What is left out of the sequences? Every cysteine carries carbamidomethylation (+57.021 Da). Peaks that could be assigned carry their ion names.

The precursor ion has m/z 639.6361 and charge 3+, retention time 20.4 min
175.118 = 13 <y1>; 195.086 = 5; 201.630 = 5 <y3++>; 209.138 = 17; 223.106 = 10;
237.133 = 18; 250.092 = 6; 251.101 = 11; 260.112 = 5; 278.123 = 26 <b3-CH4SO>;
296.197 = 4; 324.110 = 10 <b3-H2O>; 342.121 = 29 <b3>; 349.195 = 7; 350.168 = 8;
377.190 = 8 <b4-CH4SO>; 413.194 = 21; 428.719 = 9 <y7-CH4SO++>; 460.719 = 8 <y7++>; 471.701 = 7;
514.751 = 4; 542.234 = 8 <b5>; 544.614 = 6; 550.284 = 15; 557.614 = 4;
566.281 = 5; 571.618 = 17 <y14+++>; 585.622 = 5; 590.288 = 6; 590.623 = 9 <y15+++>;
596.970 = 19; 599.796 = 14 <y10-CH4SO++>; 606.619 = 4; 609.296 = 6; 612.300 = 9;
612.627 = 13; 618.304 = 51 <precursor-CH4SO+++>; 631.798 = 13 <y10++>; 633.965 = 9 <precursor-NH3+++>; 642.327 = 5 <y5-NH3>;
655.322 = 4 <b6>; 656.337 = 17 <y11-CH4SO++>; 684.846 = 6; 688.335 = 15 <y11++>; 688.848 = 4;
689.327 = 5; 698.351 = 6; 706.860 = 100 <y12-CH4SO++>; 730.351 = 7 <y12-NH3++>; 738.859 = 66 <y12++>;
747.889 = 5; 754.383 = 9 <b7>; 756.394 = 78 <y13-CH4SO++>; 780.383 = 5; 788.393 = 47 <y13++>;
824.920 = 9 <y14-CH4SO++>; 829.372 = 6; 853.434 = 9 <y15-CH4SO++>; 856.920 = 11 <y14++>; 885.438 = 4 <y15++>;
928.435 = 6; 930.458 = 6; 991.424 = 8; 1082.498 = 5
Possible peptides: {"M[+15.9949]GHVTIVNENM[+15.9949]QEARR": 0.99}
Formula: C76H129N27O27S2
Calculated monoisotopic mass: 1915.8993 Da
Precursor error: -6.7 ppm
Bonds covered: 10 of 15
Protein's organism: Flavobacterium johnsoniae
Measured neutral mass: 1915.886 Da

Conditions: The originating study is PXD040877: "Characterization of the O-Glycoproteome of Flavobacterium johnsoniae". Species sampled: Flavobacterium johnsoniae UW101. Sample details: strain: UW101; material: soluble fraction; extract: SDS-PAGE gel bands, trypsin digest. Protease for the digest: trypsin. Note that the instrument was Orbitrap Fusion Lumos.